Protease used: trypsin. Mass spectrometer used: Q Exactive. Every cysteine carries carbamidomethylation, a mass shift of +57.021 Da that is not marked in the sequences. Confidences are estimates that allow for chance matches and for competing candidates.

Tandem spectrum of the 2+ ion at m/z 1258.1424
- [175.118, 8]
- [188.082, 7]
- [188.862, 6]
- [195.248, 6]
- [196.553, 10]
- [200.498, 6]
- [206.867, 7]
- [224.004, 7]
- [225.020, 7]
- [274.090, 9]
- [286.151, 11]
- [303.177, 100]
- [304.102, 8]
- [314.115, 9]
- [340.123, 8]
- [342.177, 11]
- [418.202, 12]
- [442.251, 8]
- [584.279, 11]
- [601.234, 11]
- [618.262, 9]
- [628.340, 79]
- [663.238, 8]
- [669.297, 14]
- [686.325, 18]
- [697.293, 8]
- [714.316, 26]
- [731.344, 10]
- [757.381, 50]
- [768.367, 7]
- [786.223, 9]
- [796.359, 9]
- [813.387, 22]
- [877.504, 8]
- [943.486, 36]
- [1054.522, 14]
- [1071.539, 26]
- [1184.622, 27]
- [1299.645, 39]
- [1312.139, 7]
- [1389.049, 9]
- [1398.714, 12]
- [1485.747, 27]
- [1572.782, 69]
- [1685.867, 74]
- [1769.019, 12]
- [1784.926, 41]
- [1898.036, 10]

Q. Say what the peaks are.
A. 175.118 y1 +R | 303.177 y2 +Q | 418.202 y3 +D | 628.340 y5 +PI | 757.381 y6 +E | 1071.539 y9 +QSV | 1184.622 y10 +I | 1299.645 y11 +D | 1398.714 y12 +V | 1485.747 y13 +S | 1685.867 y15 +IS | 1784.926 y16 +V | 618.262 b5 | 731.344 b6 +L | 943.486 b8 +VI | 1572.782 b14 | 286.151 y2-NH3 | 1054.522 y9-NH3 | 601.234 b5-NH3 | 714.316 b6-NH3 | 813.387 b7-NH3 | 342.177 int(NNL)

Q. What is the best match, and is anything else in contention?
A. FNQNNLVISSVDIQSVEPIDQR
Estimated probability: 99%

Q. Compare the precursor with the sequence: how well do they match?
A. -0.5 ppm, based on a calculated m/z of 1258.1430.